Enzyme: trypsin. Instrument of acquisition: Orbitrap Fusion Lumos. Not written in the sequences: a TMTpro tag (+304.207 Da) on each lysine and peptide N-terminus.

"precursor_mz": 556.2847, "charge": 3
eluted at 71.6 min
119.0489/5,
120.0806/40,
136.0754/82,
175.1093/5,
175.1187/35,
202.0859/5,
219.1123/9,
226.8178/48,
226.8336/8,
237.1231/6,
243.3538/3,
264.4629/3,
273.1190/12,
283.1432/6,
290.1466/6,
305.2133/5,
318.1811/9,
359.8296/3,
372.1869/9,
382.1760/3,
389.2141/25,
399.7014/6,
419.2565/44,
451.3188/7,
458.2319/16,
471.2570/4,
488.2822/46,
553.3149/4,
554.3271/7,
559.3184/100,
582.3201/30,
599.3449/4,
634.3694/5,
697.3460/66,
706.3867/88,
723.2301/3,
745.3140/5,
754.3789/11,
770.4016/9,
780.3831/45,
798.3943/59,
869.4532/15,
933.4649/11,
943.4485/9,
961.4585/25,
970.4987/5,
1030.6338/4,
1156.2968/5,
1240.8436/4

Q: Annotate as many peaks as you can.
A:
| m/z | ion |
|---|---|
| 175.12 | y1 |
| 290.15 | y2 |
| 389.21 | y3 |
| 488.28 | y4 |
| 559.32 | y5 |
| 706.39 | y6 |
| 869.45 | y7 |
| 970.50 | y8 |
| 419.26 | b1 |
| 582.32 | b2 |
| 697.35 | b3 |
| 798.39 | b4 |
| 961.46 | b5 |
| 273.12 | y2-NH3 |
| 372.19 | y3-NH3 |
| 471.26 | y4-NH3 |
| 780.38 | b4-H2O |
| 943.45 | b5-H2O |
| 554.33 | a2 |
| 770.40 | a4 |
| 933.46 | a5 |
| 219.11 | internal FA |
| 318.18 | internal FAV |
| 382.18 | internal YFA |
| 120.08 | imm F |
| 136.08 | imm Y |
| 305.21 | intact tag |

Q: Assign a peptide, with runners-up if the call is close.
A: NYDTYFAVVDR
Est. probability: 99%
Next best: none in contention

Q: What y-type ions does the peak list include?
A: y1, y2, y3, y4, y5, y6, y7 and y8.

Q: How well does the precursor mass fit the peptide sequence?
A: Theoretical m/z 556.2847; mass error 0.0 ppm.

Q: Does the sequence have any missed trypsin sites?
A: No site was missed.